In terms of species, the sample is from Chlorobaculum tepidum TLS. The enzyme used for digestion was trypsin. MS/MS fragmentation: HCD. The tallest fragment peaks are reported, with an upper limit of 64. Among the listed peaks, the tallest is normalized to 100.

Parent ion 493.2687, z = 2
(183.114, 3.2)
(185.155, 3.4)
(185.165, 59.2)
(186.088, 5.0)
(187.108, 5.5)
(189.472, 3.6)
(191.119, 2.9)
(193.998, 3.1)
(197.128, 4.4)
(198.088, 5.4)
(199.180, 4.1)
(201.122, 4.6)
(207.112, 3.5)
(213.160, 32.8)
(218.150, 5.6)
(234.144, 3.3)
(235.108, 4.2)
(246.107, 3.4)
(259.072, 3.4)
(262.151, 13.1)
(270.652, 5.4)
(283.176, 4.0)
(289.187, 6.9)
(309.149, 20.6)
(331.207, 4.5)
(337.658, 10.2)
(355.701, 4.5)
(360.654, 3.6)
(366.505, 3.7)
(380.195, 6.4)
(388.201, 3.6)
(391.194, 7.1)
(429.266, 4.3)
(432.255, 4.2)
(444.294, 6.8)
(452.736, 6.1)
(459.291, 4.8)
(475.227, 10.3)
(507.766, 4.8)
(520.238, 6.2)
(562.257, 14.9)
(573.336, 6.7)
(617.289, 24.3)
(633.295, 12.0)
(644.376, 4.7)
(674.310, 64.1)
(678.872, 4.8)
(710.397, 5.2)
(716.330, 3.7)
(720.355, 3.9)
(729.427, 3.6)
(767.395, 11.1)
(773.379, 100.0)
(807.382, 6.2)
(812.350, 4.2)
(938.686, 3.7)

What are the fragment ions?
262.151 is y2 +SR | 391.194 is y3 +E | 520.238 is y4 +E | 617.289 is y5 +P | 309.149 is y5^2 | 674.310 is y6 +G | 337.658 is y6^2 | 773.379 is y7 +V | 213.160 is b2 +LV | 185.165 is a2

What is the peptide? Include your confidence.
LVVGPEESR, probability 99%

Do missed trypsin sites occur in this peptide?
The peptide contains none.

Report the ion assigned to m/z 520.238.
The m/z 520.238 peak is y4, meaning the last 4 residues (EESR), charge 1+.